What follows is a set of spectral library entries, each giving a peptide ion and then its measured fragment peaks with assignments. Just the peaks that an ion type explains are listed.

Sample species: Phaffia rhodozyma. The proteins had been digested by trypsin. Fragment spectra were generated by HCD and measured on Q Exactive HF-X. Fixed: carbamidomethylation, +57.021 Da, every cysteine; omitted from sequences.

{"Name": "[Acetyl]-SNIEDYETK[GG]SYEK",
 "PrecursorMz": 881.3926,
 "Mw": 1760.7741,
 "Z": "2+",
 "mz": [136.076, 147.113, 226.082, 244.093, 276.155, 329.181, 357.176, 439.219, 486.220, 526.251, 601.246, 768.388, 869.436, 998.480, 1161.544, 1276.568, 1387.600, 1405.611],
 "intensity": [95, 111, 999, 695, 87, 704, 659, 112, 118, 370, 99, 155, 324, 270, 405, 504, 168, 685],
 "label": ["immonium Y", "y1", "b2-H2O", "b2", "y2", "a3", "b3", "y3", "b4", "y4", "b5", "y5", "y6", "y7", "y8", "y9", "y10-H2O", "y10"]}
Est. probability: 99%

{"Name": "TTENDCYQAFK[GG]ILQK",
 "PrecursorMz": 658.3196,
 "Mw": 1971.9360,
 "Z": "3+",
 "mz": [120.081, 129.102, 130.086, 136.076, 147.113, 175.108, 185.092, 203.103, 242.150, 258.145, 275.171, 314.134, 388.255, 501.340, 743.475, 890.545, 961.579, 1089.639],
 "intensity": [512, 496, 817, 999, 571, 901, 440, 601, 158, 350, 254, 187, 359, 441, 331, 439, 648, 189],
 "label": ["immonium F", "y1-H2O", "y1-NH3", "immonium Y", "y1", "a2", "b2-H2O", "b2", "int. LQ", "y2-NH3", "y2", "b3-H2O", "y3", "y4", "y5", "y6", "y7", "y8"]}
Est. probability: 99%

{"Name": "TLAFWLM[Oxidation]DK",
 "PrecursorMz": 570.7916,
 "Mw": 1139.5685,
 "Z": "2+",
 "mz": [120.081, 129.102, 147.112, 159.092, 187.144, 191.118, 215.139, 219.113, 262.139, 286.176, 334.155, 345.176, 405.192, 409.175, 458.261, 518.277, 522.259, 644.339, 708.338, 791.408, 855.407, 862.445, 926.443],
 "intensity": [261, 32, 23, 73, 999, 67, 400, 29, 37, 118, 35, 54, 50, 122, 54, 30, 128, 80, 157, 96, 144, 256, 250],
 "label": ["immonium F", "y1-H2O", "y1", "immonium W", "a2", "int. AF-CO", "b2", "int. AF", "y2", "b3", "int. FW", "y3-CH4SO", "int. AFW", "y3", "y4-CH4SO", "int. LAFW", "y4", "y5-CH4SO", "y5", "y6-CH4SO", "y6", "y7-CH4SO", "y7"]}
Est. probability: 99%

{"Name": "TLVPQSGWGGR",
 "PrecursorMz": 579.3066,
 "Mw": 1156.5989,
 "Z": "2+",
 "mz": [175.119, 187.144, 198.124, 215.139, 226.119, 289.162, 313.151, 314.207, 365.174, 413.701, 414.193, 422.706, 472.241, 532.263, 619.294, 730.326, 747.353, 826.395, 827.382, 844.405, 943.474],
 "intensity": [27, 469, 36, 767, 141, 34, 23, 58, 19, 45, 106, 546, 48, 54, 281, 28, 104, 19, 29, 999, 110],
 "label": ["y1", "a2", "int. PQ-CO", "b2", "int. PQ", "y3", "int. PQS", "b3", "y7-H2O(2+)", "y8-H2O(2+)", "y8-NH3(2+)", "y8(2+)", "y9(2+)", "y5", "y6", "y7-NH3", "y7", "y8-H2O", "y8-NH3", "y8", "y9"]}
Est. probability: 99%

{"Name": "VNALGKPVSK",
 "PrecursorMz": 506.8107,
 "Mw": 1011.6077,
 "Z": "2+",
 "mz": [129.102, 147.113, 186.124, 197.092, 214.118, 234.144, 268.129, 285.155, 400.255, 430.266, 457.276, 615.382, 728.466, 799.504],
 "intensity": [999, 284, 249, 197, 873, 217, 321, 748, 191, 755, 451, 929, 499, 544],
 "label": ["y1-H2O", "y1", "a2", "b2-NH3", "b2", "y2", "b3-NH3", "b3", "y8(2+)", "y4", "y9(2+)", "y6", "y7", "y8"]}
Est. probability: 99%

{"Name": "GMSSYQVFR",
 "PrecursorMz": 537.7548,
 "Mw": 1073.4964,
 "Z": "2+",
 "mz": [120.081, 136.076, 161.074, 175.119, 189.069, 322.187, 421.255, 549.314, 712.377, 799.409, 886.441],
 "intensity": [273, 293, 537, 238, 316, 202, 266, 427, 405, 390, 999],
 "label": ["immonium F", "immonium Y", "a2", "y1", "b2", "y2", "y3", "y4", "y5", "y6", "y7"]}
Est. probability: 99%